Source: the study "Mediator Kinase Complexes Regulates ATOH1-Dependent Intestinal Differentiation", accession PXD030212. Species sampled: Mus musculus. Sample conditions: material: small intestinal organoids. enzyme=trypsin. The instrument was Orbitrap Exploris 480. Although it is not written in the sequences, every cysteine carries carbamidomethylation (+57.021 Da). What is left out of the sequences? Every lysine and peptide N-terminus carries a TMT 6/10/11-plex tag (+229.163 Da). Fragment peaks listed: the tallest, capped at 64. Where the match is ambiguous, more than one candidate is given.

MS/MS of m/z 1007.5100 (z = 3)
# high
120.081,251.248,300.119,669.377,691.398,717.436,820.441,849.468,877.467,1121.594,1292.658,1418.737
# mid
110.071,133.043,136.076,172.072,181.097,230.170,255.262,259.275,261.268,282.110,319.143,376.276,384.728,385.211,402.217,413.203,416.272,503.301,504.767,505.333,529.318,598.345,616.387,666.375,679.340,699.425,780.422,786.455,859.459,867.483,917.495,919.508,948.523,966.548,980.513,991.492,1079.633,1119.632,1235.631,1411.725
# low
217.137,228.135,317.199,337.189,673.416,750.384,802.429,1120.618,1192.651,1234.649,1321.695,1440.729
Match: SVSLTCMINGFYPSDISVEWEK
Match probability: 99%
Other candidates: none
Calculated mass: 3019.5077 Da | Measured neutral mass: 3019.508 Da | Order taken from the database: M7-I8, F11-Y12, I16-S17, W20-E21
Assigned peaks: 120.08: imm. F | 133.04: imm. C(cam) | 136.08: imm. Y | 172.07: internal NG | 228.14: internal IN | 230.17: intact tag | 282.11: internal PSD-H2O | 300.12: internal PSD | 317.20: b1 | 319.14: internal NGF | 376.28: y1 | 413.20: internal PSDI | 416.27: b2 | 503.30: b3 | 616.39: b4 | 691.40: y3 | 699.43: b5-H2O | 717.44: b5 | 802.43: y4-H2O | 820.44: y4 | 849.47: a6 | 859.46: b6-H2O | 877.47: b6 | 919.51: y5 | 1119.63: y7 | 1121.59: b8 | 1234.65: y8 | 1235.63: b9 | 1292.66: b10 | 1321.70: y9 | 1418.74: y10